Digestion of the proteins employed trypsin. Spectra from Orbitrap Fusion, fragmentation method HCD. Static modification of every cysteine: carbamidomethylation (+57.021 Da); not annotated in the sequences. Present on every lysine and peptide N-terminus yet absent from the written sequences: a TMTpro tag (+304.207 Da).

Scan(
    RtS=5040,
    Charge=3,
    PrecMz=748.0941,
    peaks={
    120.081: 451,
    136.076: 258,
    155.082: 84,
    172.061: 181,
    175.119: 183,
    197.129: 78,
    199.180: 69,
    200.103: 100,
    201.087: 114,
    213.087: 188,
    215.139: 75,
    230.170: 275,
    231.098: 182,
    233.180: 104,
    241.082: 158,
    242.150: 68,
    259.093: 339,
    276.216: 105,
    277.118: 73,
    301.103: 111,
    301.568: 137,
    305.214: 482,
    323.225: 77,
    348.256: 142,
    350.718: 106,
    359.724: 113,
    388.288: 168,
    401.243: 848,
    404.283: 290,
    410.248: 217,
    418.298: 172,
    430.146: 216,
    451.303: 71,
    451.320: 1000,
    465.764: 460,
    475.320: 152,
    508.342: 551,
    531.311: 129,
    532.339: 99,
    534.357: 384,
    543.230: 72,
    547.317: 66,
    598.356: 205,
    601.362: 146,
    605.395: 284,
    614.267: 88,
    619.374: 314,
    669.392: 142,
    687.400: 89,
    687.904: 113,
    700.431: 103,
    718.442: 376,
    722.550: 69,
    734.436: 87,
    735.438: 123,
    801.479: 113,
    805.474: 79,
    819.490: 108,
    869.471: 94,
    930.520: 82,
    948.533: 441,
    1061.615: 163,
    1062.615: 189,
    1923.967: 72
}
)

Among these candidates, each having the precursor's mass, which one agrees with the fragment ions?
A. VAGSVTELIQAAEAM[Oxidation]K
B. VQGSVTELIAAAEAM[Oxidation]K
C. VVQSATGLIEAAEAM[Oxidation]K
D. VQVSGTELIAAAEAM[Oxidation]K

A. Per candidate, the matched b and y ions number 12 for A, 6 for B, 6 for C and 7 for D.

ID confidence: 0.99
What each peak is: {"y1": 451.320, "y2": 598.356, "y3": 669.392, "y5": 869.471, "b1": 404.283, "b2": 475.320, "b3": 532.339, "b4": 619.374, "b5": 718.442, "b6": 819.490, "b7": 948.533, "b8": 1061.615, "y2-CH4SO": 534.357, "y3-CH4SO": 605.395, "y4-CH4SO": 734.436, "y5-CH4SO": 805.474, "b4-H2O": 601.362, "b5-H2O": 700.431, "b6-H2O": 801.479, "b7-H2O": 930.520, "intact tag": 305.214, "b8 13C": 1062.615}